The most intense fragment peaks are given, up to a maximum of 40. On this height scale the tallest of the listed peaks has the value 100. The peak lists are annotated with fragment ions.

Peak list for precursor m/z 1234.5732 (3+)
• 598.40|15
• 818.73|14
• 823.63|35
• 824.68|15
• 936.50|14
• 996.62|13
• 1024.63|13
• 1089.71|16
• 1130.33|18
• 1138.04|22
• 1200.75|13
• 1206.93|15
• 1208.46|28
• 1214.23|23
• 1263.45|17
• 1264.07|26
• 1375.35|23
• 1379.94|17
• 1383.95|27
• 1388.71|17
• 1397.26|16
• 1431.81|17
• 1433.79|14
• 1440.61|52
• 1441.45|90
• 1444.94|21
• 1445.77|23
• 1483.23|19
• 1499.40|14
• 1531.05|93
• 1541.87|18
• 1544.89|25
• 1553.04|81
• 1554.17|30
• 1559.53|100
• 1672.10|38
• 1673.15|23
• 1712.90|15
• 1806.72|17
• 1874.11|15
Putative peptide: unknown
Measured neutral mass: 3700.698 Da

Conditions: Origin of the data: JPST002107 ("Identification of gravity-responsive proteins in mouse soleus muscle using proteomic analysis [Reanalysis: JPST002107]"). Organism: Mus musculus. Conditions of this sample: strain: C57BL/6J; material: soleus muscle; treatment: hypergravity. Protein digestion was performed with trypsin. The mass spectrometer used for acquisition was LTQ Orbitrap Elite. The fragment scans are low resolution (about ±0.5 m/z).